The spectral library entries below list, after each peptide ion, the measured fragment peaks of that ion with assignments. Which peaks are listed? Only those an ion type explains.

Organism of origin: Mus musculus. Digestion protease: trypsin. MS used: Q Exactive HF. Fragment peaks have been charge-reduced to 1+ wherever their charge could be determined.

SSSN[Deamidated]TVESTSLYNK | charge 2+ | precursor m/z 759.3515
147.077 / 65 (a2)
147.113 / 60 (y1)
157.061 / 121 (b2-H2O)
173.128 / 35 (TV-CO internal)
175.071 / 187 (b2)
199.072 / 21 (N[Deamidated]T-H2O internal)
201.123 / 46 (TV internal)
217.082 / 28 (N[Deamidated]T internal)
244.093 / 93 (b3-H2O)
244.128 / 22 (y2-NH3)
261.155 / 272 (y2)
286.102 / 108 (SN[Deamidated]T-H2O internal)
304.114 / 87 (SN[Deamidated]T internal)
359.120 / 61 (b4-H2O)
377.130 / 181 (b4)
424.219 / 245 (y3)
460.167 / 119 (b5-H2O)
478.178 / 142 (b5)
537.302 / 33 (y4)
559.236 / 56 (b6-H2O)
624.337 / 71 (y5)
725.384 / 106 (y6)
750.342 / 39 (precursor-H2O++)
812.414 / 441 (y7)
923.450 / 32 (y8-H2O)
941.457 / 999 (y8)
1040.527 / 523 (y9)
1141.574 / 302 (y10)
1256.605 / 135 (y11)
1343.637 / 211 (y12)
ID confidence: confident

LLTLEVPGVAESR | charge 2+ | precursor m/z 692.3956
175.119 / 46 (y1)
199.180 / 79 (a2)
215.139 / 49 (LT internal)
227.175 / 73 (b2)
262.151 / 39 (y2)
310.213 / 45 (b3-H2O)
328.222 / 36 (b3)
344.181 / 75 (TLE internal)
715.373 / 999 (y7)
814.439 / 214 (y8)
943.486 / 123 (y9)
ID confidence: confident

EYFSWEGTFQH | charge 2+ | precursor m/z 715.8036
156.077 / 261 (y1)
159.092 / 279 (imm W)
207.113 / 52 (FS-CO internal)
235.106 / 43 (FS internal)
265.118 / 999 (a2)
267.109 / 102 (y2-NH3)
275.103 / 110 (b2-H2O)
288.118 / 260 (EGT internal)
293.113 / 410 (b2)
422.170 / 102 (b3-H2O)
509.201 / 96 (b4-H2O)
589.270 / 615 (y5)
718.315 / 462 (y6)
904.395 / 231 (y7)
991.428 / 412 (y8)
1138.491 / 111 (y9)
ID confidence: confident